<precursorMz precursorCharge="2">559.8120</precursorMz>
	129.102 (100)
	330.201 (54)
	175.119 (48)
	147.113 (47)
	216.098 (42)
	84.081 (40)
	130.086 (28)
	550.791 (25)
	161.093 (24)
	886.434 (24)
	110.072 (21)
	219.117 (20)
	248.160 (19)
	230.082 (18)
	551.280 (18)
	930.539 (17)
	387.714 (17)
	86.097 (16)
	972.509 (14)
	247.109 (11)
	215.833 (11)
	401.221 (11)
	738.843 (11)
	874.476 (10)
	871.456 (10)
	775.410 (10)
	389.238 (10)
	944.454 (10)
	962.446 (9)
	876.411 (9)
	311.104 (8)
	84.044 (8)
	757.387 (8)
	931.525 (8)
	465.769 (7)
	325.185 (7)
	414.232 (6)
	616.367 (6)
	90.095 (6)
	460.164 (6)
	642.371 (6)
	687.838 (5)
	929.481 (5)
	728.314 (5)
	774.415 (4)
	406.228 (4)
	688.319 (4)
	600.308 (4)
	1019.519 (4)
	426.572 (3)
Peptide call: TSTGRPLGTTK (almost certain)
Modified residues: none | Formula: C46H83N15O17 | Error: +0.3 ppm | Cleavages seen: 6 of 10 | Organism: Mus musculus
Marked peaks: 129.102 [y1-H2O], 147.113 [y1], 84.081 [imm(K-NH3)], 130.086 [y1-NH3], 161.093 [a2], 248.160 [y2], 930.539 [y9], 86.097 [imm(L/I)], 972.509 [b10], 871.456 [b9], 465.769 [y9(2+)], 616.367 [y6], 406.228 [y4], 600.308 [b6]

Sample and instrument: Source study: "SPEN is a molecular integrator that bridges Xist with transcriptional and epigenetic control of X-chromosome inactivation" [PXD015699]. This sample is of Mus musculus origin. Sample conditions: material: nuclear extract; extract: GFP-trap immunoprecipitate. Digest: trypsin. How were the spectra acquired? On Q Exactive HF-X, using HCD.